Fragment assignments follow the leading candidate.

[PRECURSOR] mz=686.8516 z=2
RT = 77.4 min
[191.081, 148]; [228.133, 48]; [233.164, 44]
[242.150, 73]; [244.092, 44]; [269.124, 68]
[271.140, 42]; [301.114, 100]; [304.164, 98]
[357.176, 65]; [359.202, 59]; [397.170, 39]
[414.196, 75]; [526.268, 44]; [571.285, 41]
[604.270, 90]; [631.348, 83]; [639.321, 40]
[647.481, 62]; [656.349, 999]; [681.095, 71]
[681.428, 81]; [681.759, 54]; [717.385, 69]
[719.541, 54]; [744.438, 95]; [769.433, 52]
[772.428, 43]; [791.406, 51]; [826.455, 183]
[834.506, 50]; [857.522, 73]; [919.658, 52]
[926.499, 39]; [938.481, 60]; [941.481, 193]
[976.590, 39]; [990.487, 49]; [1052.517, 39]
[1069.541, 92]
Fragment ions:
m/z 656.349: y5
m/z 769.433: y6 +L
m/z 826.455: y7 +G
m/z 941.481: y8 +D
m/z 1069.541: y9 +Q
m/z 191.081: b1 +(+43.01)-F
m/z 304.164: b2 +L
m/z 604.270: b5 +QDG
m/z 639.321: y5-17
m/z 1052.517: y9-17
m/z 526.268: y9-18(2+)
m/z 242.150: int LQ
m/z 244.092: int QD
m/z 301.114: int QDG
m/z 357.176: int LQD
m/z 414.196: int LQDG
Candidate: (+43.01)-FLQDGLPPTWR [almost certain]
Mods: carbamylation on the N-terminus | Formula: C64H93N17O17 | Calculated monoisotopic mass: 1371.6935 Da | Explained intensity: 63% | Source protein: Mediator of RNA polymerase II transcription subunit 27 (MED27, Q6P2C8) | Residues: 287-297 | Residues the ladder does not order: P7-R11

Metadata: The sample was sourced from Homo sapiens. Conditions of this sample: strain: BT-474; material: cultured breast cancer cells; extract: full proteome, hydrophilic strong anion exchange fractionation; fraction: 10. The protease here was trypsin. The data were collected using HCD fragmentation.